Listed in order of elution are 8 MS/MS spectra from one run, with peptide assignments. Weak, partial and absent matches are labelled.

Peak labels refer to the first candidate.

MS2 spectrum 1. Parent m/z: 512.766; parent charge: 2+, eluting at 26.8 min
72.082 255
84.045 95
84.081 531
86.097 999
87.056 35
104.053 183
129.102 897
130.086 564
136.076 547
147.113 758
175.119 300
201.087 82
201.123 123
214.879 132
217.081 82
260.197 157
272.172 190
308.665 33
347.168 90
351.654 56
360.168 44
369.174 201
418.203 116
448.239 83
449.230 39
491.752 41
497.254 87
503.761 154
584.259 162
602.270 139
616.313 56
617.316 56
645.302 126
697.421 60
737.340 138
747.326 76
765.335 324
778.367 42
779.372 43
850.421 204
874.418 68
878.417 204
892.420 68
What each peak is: y1 +K (147.11), y2 +L (260.20), y7++ (448.24), b2 +EA (201.09), b5 +MRN (602.27), b6 +Y (765.34), b7 +L (878.42), y1-H2O (129.10), y1-NH3 (130.09), b5-H2O (584.26), b6-H2O (747.33), a6 (737.34), a7 (850.42), parent-H2O++ (503.76), Imm-E-H2O (84.05), Imm-K-NH3 (84.08), Imm-L/I (86.10), Imm-N (87.06), Imm-M (104.05), Imm-Y (136.08)
Best candidate: EAMRNYLK
Reliability: 80%
Close rivals: anything else (20%)

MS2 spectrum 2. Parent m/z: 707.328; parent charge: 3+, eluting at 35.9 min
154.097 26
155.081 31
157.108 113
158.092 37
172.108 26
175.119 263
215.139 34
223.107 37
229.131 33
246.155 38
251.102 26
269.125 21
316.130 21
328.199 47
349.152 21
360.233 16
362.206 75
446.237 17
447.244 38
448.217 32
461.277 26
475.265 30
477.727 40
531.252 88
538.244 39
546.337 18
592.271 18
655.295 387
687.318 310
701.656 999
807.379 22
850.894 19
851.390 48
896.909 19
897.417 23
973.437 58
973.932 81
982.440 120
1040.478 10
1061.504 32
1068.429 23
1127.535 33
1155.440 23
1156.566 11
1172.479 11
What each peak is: y1 +R (175.12), y2 +A (246.16), y17++ (982.44), y17+++ (655.30), b8 (1068.43), b17++ (973.44), y1-H2O (157.11), y1-NH3 (158.09), y2-NH3 (229.13), y17-NH3++ (973.93), b2-NH3 (269.13), parent-NH3+++ (701.66), int(PG) (155.08)
Best candidate: REREQCCYNCGKPGHLAR
Reliability: 60%
Close rivals: anything else (40%)

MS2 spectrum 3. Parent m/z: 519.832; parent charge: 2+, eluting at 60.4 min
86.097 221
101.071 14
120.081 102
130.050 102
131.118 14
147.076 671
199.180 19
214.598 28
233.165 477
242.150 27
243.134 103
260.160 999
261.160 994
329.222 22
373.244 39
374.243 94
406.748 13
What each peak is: none made
Best candidate: no peptide assigned

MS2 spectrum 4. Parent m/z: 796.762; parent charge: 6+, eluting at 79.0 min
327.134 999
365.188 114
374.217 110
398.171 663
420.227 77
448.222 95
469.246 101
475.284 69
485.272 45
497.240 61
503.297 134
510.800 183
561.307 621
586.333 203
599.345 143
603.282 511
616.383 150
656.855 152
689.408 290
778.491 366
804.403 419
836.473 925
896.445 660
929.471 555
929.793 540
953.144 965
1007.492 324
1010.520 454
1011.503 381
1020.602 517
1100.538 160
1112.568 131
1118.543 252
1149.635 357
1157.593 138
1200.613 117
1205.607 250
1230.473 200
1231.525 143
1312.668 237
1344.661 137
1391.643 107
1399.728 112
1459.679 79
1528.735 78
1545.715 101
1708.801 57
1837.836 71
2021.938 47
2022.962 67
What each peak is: none made
Best candidate: unidentified
A peptide near this m/z would explain some peaks: YYAVNYPLRDGIDDESYEAIFKPVMSK [z=4] - b2 (327.13), y3 (365.19), b3 (398.17), b4 (497.24), y5 (561.31), y7 (836.47), y10 (1149.64), y12 (1399.73)

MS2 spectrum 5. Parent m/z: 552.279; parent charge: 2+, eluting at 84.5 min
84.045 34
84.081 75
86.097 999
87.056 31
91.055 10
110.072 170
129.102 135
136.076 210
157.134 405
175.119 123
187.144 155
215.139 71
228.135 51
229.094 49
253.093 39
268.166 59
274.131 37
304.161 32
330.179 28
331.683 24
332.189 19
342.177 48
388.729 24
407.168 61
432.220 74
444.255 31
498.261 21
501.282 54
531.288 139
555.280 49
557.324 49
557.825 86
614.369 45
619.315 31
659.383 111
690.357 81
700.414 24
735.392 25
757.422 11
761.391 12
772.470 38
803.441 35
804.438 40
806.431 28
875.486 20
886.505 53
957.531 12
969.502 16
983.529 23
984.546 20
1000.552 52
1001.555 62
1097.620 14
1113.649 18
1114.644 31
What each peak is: none made
Best candidate: unidentified
A peptide near this m/z would explain some peaks: AIGPHDVLATLLNNLKVQER [z=4] - y1 (175.12), y2 (304.16), y3 (432.22), y4 (531.29), y5 (659.38), b7 (690.36), y6 (772.47), b8 (803.44), y7 (886.51), y8 (1000.55)

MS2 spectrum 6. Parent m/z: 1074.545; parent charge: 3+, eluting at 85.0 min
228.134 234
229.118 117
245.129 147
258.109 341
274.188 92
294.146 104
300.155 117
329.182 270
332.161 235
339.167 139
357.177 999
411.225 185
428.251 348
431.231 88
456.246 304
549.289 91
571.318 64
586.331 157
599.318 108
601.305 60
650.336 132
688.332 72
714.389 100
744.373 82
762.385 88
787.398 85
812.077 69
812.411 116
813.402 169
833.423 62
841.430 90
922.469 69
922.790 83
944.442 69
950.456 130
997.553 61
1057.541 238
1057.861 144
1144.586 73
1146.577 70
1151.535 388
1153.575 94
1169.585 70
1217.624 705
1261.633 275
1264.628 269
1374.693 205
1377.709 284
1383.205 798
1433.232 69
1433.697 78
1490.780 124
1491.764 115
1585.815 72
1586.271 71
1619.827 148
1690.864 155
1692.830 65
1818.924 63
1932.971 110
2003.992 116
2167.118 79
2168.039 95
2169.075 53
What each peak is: none made
Best candidate: unknown

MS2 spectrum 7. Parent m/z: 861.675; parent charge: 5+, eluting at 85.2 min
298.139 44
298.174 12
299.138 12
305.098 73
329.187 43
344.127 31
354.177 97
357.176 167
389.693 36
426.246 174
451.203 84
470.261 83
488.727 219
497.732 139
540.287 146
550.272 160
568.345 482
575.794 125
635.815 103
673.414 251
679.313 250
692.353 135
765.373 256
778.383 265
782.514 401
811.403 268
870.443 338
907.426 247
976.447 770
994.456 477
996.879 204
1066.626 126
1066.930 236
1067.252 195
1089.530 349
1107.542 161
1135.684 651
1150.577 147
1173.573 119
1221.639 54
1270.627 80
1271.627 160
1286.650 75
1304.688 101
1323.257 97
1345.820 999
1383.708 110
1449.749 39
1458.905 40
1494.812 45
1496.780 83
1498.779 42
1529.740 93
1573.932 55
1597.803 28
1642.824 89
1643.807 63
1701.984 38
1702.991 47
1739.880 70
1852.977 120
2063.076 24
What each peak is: none made
Best candidate: no reliable match

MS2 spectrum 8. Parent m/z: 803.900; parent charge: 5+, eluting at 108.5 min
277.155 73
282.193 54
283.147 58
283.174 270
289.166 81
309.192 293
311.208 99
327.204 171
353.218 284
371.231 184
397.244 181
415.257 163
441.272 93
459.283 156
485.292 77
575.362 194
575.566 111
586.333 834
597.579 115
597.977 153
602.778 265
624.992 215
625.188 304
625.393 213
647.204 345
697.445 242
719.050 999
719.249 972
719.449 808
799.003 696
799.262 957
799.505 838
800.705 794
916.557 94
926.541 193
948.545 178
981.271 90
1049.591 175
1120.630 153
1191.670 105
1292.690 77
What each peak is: none made
Best candidate: none found

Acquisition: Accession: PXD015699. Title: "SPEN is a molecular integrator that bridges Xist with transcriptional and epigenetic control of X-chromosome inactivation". Sample from Mus musculus. Experimental condition: material: nuclear extract; extract: GFP-trap immunoprecipitate. Proteolytic enzyme: trypsin. The measurements used Q Exactive HF-X as the mass spectrometer and HCD for fragmentation.